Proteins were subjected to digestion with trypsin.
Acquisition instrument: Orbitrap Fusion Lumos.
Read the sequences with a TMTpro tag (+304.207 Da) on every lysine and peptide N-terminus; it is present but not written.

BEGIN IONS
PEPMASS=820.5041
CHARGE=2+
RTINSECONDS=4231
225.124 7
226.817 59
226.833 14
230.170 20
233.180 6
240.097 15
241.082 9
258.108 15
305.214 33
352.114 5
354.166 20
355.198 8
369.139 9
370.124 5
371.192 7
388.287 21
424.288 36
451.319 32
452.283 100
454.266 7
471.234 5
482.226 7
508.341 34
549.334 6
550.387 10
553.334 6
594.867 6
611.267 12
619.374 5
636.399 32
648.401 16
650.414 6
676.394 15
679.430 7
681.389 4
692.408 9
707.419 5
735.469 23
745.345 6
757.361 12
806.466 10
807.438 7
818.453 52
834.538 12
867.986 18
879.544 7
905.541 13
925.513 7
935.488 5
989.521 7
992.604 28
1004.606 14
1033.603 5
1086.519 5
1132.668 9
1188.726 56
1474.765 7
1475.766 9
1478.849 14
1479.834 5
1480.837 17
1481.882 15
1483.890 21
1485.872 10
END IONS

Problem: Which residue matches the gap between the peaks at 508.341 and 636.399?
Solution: Between the peaks lies a gap of 128.058, matching glutamine (Q), for which the residue mass is 128.059.

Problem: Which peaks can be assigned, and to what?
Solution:
  451.319 y1 +K
  508.341 y2 +G
  636.399 y3 +Q
  735.469 y4 +V
  834.538 y5 +V
  992.604 y7 +GT
  1188.726 y9 +PV
  594.867 y9 2+
  452.283 b1 +F
  549.334 b2 +P
  648.401 b3 +V
  806.466 b5 +GT
  905.541 b6 +V
  1004.606 b7 +V
  1132.668 b8 +Q
  619.374 y3-NH3
  424.288 a1
  355.198 int PVGT
  454.266 int PVGTV
  553.334 int PVGTVV
  305.214 cleaved tag

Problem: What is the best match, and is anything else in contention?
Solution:
  FPVGTVVQGK: 99%

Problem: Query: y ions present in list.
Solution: y1, y2, y3, y4, y5, y7 and y9.